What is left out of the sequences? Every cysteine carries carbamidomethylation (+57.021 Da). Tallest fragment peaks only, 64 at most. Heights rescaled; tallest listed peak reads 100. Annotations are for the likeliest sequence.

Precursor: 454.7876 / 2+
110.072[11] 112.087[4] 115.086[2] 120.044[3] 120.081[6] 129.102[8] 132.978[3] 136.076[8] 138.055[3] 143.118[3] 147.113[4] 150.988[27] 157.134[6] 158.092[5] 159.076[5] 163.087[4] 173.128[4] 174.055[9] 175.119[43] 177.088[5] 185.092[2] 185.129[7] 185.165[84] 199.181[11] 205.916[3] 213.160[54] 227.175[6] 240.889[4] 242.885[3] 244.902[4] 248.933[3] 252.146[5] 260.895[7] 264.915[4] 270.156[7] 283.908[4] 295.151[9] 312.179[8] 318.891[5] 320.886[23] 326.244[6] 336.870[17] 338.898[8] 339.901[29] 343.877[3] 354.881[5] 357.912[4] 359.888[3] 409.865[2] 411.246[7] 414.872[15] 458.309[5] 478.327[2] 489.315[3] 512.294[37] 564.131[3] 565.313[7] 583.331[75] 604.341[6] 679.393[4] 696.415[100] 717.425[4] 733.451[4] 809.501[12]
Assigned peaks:
y1+ 175.12
y2+ 312.18
y3+ 411.25
y4+ 512.29
y5+ 583.33
y6+ 696.42
y7+ 809.50
b2+ 213.16
b3+ 326.24
y1-NH3+ 158.09
y2-NH3+ 295.15
y6-NH3+ 679.39
a2+ 185.17
internal LA-CO 157.13
internal LA 185.13
internal LL-CO 199.18
internal LL 227.18
imm(H) 110.07
imm(R-NH3) 112.09
Peptide call: VLLATVHR, confident
Modified residues: none
Taxon: Synechococcus elongatus
Precursor neutral mass: 907.561 Da

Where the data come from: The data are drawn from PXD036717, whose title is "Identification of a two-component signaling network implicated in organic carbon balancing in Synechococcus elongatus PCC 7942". Organism of origin: Synechococcus elongatus PCC 7942 = FACHB-805. Enzyme used for proteolysis: trypsin. Spectra were acquired on Q Exactive. Fragment peaks have been charge-reduced to 1+ wherever their charge could be determined.